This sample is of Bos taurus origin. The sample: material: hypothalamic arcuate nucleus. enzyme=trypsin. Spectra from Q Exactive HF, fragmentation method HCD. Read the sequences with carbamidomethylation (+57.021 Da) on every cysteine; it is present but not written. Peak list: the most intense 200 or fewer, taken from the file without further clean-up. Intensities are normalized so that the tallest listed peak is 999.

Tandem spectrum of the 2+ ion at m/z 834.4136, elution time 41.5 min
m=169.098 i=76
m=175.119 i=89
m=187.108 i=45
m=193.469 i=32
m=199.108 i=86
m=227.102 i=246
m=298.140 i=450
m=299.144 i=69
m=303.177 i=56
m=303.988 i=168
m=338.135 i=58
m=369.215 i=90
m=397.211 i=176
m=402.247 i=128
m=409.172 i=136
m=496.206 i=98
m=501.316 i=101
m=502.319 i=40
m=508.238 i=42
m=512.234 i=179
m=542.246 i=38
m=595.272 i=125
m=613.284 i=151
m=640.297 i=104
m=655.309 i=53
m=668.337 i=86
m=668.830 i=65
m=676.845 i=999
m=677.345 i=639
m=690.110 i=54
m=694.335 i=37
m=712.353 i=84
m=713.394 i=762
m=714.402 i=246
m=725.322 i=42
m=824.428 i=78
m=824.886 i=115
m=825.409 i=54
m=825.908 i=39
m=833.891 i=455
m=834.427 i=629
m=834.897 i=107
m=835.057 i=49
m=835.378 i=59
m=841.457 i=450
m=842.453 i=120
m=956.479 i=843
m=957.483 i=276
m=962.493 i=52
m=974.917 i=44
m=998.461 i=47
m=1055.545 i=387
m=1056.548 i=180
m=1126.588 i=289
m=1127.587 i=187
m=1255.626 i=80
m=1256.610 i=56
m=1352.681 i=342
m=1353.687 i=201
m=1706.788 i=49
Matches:
  VSEPEAVDQPDVVQR, 0.99
Mods: none | Elemental formula: C70H114N20O27 | Theoretical neutral mass: 1666.8162 Da | Matched intensity: 77% | Protein: ARFGEF family member 3 (ARFGEF3, E1BPS4) | Protein positions: 551-565
Peak annotations: 676.845 [y(12)++] | 956.479 [y(8)] | 713.394 [y(6)] | 677.345 [y(12)++ isotope] | 841.457 [y(7)] | 298.140 [b(3)-H2O] | 1055.545 [y(9)] | 1352.681 [y(12)] | 1126.588 [y(10)] | 957.483 [y(8) isotope] | 714.402 [y(6) isotope] | 227.102 [EP internal] | 1353.687 [y(12) isotope] | 1127.587 [y(10) isotope] | 1056.548 [y(9) isotope] | 512.234 [PEAVD internal] | 397.211 [PEAV internal] | 613.284 [b(6)] | 402.247 [y(3)] | 595.272 [b(6)-H2O] | 842.453 [y(7) isotope] | 640.297 [PEAVDQ internal] | 501.316 [y(4)] | 175.119 [y(1)] | 199.108 [EP-CO internal] | 668.337 [y(12)-NH3++] | 712.353 [b(7)] | 1255.626 [y(11)] | 824.428 [y(7)-NH3] | 169.098 [b(2)-H2O] | 299.144 [b(3)-H2O isotope] | 303.177 [y(2)] | 825.409 [precursor-H2O++] | 187.108 [b(2)] | 502.319 [y(4) isotope] | 825.908 [precursor-H2O++ isotope] | 542.246 [b(5)] | 694.335 [b(7)-H2O]